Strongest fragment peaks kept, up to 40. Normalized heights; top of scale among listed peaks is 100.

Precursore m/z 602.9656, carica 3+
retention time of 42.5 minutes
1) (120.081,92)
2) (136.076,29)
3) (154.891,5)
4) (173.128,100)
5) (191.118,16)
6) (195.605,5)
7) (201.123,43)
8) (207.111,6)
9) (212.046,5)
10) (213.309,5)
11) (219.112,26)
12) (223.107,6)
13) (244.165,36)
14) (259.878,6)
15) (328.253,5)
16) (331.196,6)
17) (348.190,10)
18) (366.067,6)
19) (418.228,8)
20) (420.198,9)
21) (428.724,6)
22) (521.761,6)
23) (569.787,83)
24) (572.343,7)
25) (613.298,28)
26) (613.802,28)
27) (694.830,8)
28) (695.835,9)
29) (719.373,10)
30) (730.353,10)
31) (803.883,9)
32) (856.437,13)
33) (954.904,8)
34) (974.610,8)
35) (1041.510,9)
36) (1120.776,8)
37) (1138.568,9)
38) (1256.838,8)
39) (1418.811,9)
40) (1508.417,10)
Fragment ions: 120.08 = immonium F, 136.08 = immonium Y, 173.13 = a2, 191.12 = internal FA-CO, 201.12 = b2, 219.11 = internal FA, 244.17 = y2, 331.20 = y3, 348.19 = b3, 418.23 = y4, 420.20 = internal PGGAH, 428.72 = y8²⁺, 569.79 = y12²⁺, 613.30 = y13²⁺, 613.80 = y13²⁺ 13C, 694.83 = y14²⁺, 719.37 = y7, 730.35 = y15²⁺, 803.88 = y16²⁺, 856.44 = y8, 1041.51 = y11, 1138.57 = y12
Hits:
#1 SLFAYSPGGAHGMLSSPK	0.99
Formula: C81H123N21O24S
Explained intensity: 83%
Cleavages seen: 11 of 17
Protein's organism: Homo sapiens
Observed mass: 1805.875 Da
Order not fixed by the main ion series: S1-L2, G8-A10, G12-L14, P17-K18

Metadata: Source species: Homo sapiens. Tandem mass spectra were obtained by HCD.